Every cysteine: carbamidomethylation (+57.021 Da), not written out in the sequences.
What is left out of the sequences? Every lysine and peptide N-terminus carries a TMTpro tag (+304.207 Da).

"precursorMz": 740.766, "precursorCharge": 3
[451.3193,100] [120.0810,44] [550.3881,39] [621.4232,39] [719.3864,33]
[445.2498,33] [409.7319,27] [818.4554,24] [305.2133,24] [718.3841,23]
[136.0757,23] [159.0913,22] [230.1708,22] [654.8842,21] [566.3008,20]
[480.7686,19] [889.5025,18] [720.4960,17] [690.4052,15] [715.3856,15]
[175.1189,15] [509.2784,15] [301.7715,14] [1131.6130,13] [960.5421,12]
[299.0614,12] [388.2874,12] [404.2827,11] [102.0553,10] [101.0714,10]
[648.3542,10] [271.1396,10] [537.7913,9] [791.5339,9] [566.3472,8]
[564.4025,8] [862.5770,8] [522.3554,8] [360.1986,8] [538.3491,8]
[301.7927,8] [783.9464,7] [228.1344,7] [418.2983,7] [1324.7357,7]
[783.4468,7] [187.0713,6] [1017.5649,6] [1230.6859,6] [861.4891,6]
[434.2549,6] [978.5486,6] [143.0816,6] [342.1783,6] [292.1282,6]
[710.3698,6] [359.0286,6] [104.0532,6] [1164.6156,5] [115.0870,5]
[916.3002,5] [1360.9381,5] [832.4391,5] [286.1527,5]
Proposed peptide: DVEAVAAGGGVQAAVAVK
Assignment confidence: near certain
Modified residues: only the fixed ones
Formula: C85[13C]14H168N22[15N]4O30
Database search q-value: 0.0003
Observed mass: 2219.276 Da
Annotated peaks:
451.3193  y1
550.3881  y2
621.4232  y3
719.3864  b4
818.4554  b5
305.2133  cleaved tag
889.5025  b6
720.4960  y4
1131.6130  b10
960.5421  b7
102.0553  immonium E
101.0714  immonium Q
648.3542  b3
271.1396  QAA internal
791.5339  y5
862.5770  y6
1017.5649  b8
1230.6859  b11
342.1783  GGVQ internal

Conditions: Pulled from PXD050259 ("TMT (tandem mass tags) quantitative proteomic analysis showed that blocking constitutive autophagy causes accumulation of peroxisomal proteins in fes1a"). The sample comes from Arabidopsis thaliana. Conditions of this sample: material: seedlings; medium: MS solid medium. The proteins had been digested by trypsin. Recorded with HCD fragmentation (instrument: Q Exactive HF).